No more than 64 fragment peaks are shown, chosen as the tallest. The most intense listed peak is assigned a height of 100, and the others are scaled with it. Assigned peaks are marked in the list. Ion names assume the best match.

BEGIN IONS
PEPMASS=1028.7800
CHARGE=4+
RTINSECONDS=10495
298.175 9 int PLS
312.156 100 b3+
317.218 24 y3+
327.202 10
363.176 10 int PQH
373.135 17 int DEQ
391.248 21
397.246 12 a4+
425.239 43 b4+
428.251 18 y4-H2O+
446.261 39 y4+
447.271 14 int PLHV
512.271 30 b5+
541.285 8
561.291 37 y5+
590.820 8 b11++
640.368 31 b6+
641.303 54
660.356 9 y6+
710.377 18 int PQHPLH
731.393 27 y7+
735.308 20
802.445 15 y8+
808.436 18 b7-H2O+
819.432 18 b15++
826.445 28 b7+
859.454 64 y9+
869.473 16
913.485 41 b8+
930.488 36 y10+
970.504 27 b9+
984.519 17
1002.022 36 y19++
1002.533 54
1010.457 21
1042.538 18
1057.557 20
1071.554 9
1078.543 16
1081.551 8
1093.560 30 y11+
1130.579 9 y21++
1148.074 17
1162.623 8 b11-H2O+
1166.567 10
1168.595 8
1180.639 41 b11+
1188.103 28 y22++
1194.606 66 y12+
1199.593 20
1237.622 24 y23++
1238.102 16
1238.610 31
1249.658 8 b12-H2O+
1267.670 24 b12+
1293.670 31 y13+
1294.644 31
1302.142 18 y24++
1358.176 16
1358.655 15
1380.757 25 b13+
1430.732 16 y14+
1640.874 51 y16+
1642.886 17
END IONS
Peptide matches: {"PVDLSKWSGPLSLQEVDEQPQHPLHVTYAGAAVDELGK with an M+1 precursor": 0.90}
Explained intensity: 70% | Species: Homo sapiens | Neutral mass: 4111.091 Da (M+1 peak)

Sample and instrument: Origin (species): Homo sapiens. Digestion was done with trypsin. Fragmentation method: HCD.